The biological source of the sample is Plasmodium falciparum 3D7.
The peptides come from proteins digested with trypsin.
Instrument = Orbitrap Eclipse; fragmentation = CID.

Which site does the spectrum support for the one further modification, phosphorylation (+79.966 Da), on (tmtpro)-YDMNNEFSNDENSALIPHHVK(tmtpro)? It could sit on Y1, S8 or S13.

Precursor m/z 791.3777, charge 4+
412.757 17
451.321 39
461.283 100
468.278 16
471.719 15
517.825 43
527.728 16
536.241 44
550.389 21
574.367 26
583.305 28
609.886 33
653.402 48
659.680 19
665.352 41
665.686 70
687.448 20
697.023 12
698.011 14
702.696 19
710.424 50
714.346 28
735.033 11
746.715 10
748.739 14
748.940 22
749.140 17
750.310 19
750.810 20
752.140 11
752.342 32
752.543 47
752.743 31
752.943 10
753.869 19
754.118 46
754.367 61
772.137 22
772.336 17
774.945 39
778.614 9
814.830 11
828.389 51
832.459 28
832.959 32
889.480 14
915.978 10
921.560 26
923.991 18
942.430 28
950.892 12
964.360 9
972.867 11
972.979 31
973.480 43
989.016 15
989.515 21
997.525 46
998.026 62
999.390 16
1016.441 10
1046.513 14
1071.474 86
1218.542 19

The site is S8, and the peptide is written (tmtpro)-YDMNNEFS(ph)NDENSALIPHHVK(tmtpro). Compatible with y9^2 at 653.402, y10^2 at 710.424 and y11^2 at 774.945: S8. Not compatible: S13. The fragment evidence, b4 at 828.389, y14^2 at 972.979 and b6 at 1071.474, agrees with S8 but not with Y1.

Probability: 99%
Annotated peaks: 451.321 (y1); 550.389 (y2); 687.448 (y3); 412.757 (y4^2); 921.560 (y5); 461.283 (y5^2); 517.825 (y6^2); 574.367 (y7^2); 609.886 (y8^2); 653.402 (y9^2); 710.424 (y10^2); 774.945 (y11^2); 832.459 (y12^2); 889.480 (y13^2); 972.979 (y14^2); 1046.513 (y15^2); 698.011 (y15^3); 468.278 (b1); 583.305 (b2); 714.346 (b3); 828.389 (b4); 942.430 (b5); 1071.474 (b6); 1218.542 (b7); 923.991 (y14-H3PO4^2); 997.525 (y15-H3PO4^2); 832.959 (y12^2 13C); 973.480 (y14^2 13C); 998.026 (y15-H3PO4^2 13C)